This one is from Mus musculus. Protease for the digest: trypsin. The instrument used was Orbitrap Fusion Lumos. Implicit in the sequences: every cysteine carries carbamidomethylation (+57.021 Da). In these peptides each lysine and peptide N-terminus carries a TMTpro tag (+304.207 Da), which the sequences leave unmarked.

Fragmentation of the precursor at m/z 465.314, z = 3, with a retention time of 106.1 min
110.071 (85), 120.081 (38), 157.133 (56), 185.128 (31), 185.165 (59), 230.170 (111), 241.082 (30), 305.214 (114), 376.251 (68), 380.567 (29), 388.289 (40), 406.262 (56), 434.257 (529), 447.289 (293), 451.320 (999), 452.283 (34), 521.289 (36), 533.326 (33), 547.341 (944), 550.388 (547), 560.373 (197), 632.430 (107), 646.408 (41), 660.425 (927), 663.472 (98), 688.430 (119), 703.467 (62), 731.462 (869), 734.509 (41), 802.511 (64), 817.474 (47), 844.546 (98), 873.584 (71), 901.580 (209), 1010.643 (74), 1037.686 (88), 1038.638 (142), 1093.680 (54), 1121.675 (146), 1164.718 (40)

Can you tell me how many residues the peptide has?
7 residues long.

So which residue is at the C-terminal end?
K, lysine.

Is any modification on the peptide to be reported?
No, none to report.

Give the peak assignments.
451.320 is y1+ +K, 550.388 is y2+ +V, 663.472 is y3+ +L, 734.509 is y4+ +A, 434.257 is b1+ +E, 547.341 is b2+ +L, 660.425 is b3+ +L, 731.462 is b4+ +A, 844.546 is b5+ +L, 406.262 is a1+, 632.430 is a3+, 703.467 is a4+, 157.133 is int(LA-CO), 185.128 is int(LA), 305.214 is intact tag

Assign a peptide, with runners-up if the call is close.
ELLALVK (prob. 98%)